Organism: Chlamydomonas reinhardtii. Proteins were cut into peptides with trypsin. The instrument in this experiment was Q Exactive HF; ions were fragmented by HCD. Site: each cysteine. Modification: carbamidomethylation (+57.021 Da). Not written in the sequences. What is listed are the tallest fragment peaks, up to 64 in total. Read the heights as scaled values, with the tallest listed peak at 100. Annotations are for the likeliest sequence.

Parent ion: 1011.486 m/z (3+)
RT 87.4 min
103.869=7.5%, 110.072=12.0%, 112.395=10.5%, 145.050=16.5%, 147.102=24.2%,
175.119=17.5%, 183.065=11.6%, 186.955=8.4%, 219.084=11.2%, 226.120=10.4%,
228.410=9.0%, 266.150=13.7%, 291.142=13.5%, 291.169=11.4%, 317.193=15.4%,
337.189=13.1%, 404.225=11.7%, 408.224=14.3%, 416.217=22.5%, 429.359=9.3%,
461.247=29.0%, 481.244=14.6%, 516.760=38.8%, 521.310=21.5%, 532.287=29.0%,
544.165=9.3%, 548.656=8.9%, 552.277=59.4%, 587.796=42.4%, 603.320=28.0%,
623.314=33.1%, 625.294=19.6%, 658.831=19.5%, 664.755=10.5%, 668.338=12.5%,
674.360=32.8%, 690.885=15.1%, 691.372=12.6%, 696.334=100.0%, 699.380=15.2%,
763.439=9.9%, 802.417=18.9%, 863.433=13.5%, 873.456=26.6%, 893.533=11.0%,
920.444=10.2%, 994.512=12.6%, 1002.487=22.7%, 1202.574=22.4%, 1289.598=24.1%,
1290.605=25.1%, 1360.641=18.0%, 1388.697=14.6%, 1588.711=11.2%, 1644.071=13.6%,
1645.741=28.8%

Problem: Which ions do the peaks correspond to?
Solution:
y1 +R: 175.119
y3 +AA: 317.193
y4 +S: 404.225
y5 +G: 461.247
y6 +A: 532.287
y7 +A: 603.320
y8 +A: 674.360
y9 +Q: 802.417
y10 +A: 873.456
y11 +E: 1002.487
y13 +AE: 1202.574
y14 +S: 1289.598
y15 +A: 1360.641
y19: 1588.711
y20 +G: 1645.741
b6: 625.294
b7 +A: 696.334
b10^2+ +PPA: 481.244
b11^2+ +A: 516.760
b12^2+ +A: 552.277
b13^2+ +A: 587.796
b14^2+ +A: 623.314
b15^2+ +A: 658.831
b22-H2O^2+: 863.433
a7: 668.338
APP internal: 266.150
AAPP internal: 337.189
PPAAA internal: 408.224
immonium H: 110.072
y14 isotope: 1290.605

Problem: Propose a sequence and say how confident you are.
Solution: HSSELAAPPAAAAAAAGGGGGASAEEAQAAAGSAAR (firm, 99%)

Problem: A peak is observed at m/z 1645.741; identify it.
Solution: Peak m/z 1645.741 -> y20: the last 20 residues (GGGGGASAEEAQAAAGSAAR), charge 1+.